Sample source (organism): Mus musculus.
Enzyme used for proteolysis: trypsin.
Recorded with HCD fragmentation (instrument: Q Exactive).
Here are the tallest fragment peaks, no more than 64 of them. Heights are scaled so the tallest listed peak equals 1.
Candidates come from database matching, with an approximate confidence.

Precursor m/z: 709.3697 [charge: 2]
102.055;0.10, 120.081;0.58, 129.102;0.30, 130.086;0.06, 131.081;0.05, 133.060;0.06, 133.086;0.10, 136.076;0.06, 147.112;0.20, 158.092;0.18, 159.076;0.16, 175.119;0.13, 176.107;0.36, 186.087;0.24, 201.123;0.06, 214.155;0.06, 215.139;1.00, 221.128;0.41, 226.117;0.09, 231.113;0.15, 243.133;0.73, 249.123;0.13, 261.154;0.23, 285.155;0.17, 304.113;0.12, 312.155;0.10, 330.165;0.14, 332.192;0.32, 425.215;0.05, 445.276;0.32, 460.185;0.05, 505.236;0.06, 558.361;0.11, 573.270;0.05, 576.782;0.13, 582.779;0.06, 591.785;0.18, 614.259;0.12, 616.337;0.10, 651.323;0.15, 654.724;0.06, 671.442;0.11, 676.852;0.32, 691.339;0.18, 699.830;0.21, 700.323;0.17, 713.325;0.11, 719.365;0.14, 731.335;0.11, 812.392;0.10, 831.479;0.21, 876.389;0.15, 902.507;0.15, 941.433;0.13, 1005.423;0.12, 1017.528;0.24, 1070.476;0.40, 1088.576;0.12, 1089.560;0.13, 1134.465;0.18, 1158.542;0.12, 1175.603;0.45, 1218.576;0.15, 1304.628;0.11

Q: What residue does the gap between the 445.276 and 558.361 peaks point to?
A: Spacing 113.085 -> leucine or isoleucine (L/I), residue mass 113.084.

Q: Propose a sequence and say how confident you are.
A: IESADAC[Carbamidomethyl]LILANK, probability 0.99

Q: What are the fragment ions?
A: 147.112 is y1, 261.154 is y2, 332.192 is y3, 445.276 is y4, 558.361 is y5, 671.442 is y6, 831.479 is y7, 902.507 is y8, 1017.528 is y9, 1088.576 is y10, 1175.603 is y11, 1304.628 is y12, 243.133 is b2, 330.165 is b3, 129.102 is y1-H2O, 130.086 is y1-NH3, 312.155 is b3-H2O, 215.139 is a2, 460.185 is int(DAC[Carbamidomethyl]L), 102.055 is E immonium
Probably mixed in: NAVEEYVYEM[Oxidation]R (2+), giving 175.119 is y1, 186.087 is b2, 285.155 is b3, 614.259 is y4, 713.325 is y5, 876.389 is y6, 1134.465 is y8